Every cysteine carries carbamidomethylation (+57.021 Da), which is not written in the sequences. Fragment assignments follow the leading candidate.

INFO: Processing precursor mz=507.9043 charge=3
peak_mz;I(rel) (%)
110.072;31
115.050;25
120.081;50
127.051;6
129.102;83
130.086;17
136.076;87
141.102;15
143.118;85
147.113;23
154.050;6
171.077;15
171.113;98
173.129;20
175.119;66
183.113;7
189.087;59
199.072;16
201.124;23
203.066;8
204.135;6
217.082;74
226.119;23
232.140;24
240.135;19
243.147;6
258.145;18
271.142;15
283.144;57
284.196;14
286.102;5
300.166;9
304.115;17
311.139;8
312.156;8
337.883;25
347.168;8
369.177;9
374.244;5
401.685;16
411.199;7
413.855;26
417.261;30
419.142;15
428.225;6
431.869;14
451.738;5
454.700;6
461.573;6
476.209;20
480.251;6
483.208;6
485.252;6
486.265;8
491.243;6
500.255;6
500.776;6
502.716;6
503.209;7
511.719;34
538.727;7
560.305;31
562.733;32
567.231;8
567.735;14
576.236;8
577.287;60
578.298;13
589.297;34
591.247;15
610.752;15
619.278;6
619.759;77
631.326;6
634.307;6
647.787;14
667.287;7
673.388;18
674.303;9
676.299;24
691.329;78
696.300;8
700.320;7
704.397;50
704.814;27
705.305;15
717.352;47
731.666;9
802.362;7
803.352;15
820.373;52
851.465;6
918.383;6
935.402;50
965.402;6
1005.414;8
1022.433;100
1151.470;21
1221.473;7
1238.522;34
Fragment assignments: 175.12: y1+ +R | 417.26: y2+ +K(+114.04) | 577.29: y3+ +C | 691.33: y4+ +N | 820.37: y5+ +E | 935.40: y6+ +D | 1022.43: y7+ +S | 511.72: y7++ | 1151.47: y8+ +E | 576.24: y8++ | 1238.52: y9+ +S | 619.76: y9++ | 676.30: y10++ +L | 704.81: y11++ +G | 171.11: b2+ +LG | 284.20: b3+ +L | 674.30: b11++ | 802.36: y5-H2O+ | 803.35: y5-NH3+ | 401.69: y5-H2O++ | 918.38: y6-NH3+ | 1005.41: y7-NH3+ | 502.72: y7-H2O++ | 503.21: y7-NH3++ | 567.23: y8-H2O++ | 567.74: y8-NH3++ | 1221.47: y9-NH3+ | 610.75: y9-H2O++ | 667.29: y10-H2O++ | 696.30: y11-NH3++ | 143.12: a2+ | 173.13: int LS-CO | 183.11: int LS-H2O | 189.09: int SE-CO | 199.07: int SE-H2O | 201.12: int LS | 203.07: int SD | 217.08: int SE | 240.14: int GLS-H2O | 258.15: int GLS | 286.10: int SES-H2O | 304.12: int SES | 419.14: int SESD
Best candidate: LGLSESDENCK(+114.04)R
Assignment confidence: very strong, 99%
Lower-ranked matches: n/a
Modifications: a diglycine remnant of ubiquitin on K11 | Formula: C59H100N20O25S | Error: +1.4 ppm | Intensity explained: 56% | Taxon: Mus musculus

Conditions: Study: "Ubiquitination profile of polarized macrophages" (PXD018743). The sample was obtained from Mus musculus. The study profiles protein ubiquitination in mouse macrophages polarized by different stimuli. Macrophages treated with PBS (control), LPS (pro-inflammatory) or IL-4 (alternative stimulation) were subjected to ubiquitin-remnant (K-ε-GG) peptide enrichment and label-free LC-MS/MS, one run per condition. Sample details: material: macrophages; treatment: interleukin-4; extract: K-ε-GG ubiquitin remnant peptide enrichment. Cleavage enzyme: trypsin. Run on Q Exactive, fragmented with HCD.